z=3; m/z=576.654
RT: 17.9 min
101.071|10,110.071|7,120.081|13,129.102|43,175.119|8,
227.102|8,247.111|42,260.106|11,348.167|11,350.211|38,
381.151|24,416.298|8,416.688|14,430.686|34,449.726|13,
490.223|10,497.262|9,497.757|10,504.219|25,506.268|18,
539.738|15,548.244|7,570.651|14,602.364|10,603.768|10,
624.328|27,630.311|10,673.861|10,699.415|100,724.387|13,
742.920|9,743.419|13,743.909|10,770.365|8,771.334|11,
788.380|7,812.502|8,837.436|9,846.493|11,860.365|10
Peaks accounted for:
175.119 y1 +R
416.298 y3 +LK
602.364 y5 +AD
699.415 y6 +P
350.211 y6^2
812.502 y7 +L
743.909 y13^2
771.334 b7-NH3
449.726 b8-H2O^2
506.268 b9-H2O^2
101.071 a1
570.651 parent-H2O^3
Call: QLKDMGDKLPADLKR
Confidence in the match: 45%
Alternatives: QLKDMGDKIPADLKR (confidence 45%)

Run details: Origin (species): Akkermansia muciniphila ATCC BAA-835. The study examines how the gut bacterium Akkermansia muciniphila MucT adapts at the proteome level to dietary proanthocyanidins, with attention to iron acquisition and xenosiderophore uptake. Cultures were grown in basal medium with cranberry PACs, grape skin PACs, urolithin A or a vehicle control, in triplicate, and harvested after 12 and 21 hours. Experimental condition: strain: MucT (ATCC BAA-835); material: cells; medium: basal medium; treatment: vehicle control; time: 21 h. Digestion protease: trypsin. Spectra from Orbitrap Exploris 480, fragmentation method HCD.